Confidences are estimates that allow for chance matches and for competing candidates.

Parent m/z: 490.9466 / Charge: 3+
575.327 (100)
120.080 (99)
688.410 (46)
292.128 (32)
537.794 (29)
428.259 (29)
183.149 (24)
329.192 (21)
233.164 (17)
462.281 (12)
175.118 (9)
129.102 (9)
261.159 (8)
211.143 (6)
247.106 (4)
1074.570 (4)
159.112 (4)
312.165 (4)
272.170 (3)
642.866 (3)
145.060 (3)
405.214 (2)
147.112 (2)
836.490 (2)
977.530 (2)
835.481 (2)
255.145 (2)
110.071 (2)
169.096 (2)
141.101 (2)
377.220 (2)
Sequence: VSPIPAYAMIRPR (prob. 90%)
Formula: C67H111N19O16S
Cleavages seen: 5 of 12
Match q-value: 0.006
Organism: Vibrio cholerae
Order not fixed by the main ion series: V1-S2, P3-I4, A6-R11
Assignments:
  159.112 a2
  169.096 b2-H2O
  175.118 y1
  255.145 y2-NH3
  272.170 y2
  537.794 y9^2+
  642.866 y11^2+
  977.530 y8

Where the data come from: Biological source: Vibrio cholerae O1 biovar El Tor str. N16961. The sample: material: cell lysate immunoprecipitate; genotype: wild type with SPA-tagged vcdP over-expression plasmid; treatment: anti-FLAG pull-down; medium: LB; time: mid-log phase. enzyme=trypsin. Acquired on Q Exactive Plus with HCD.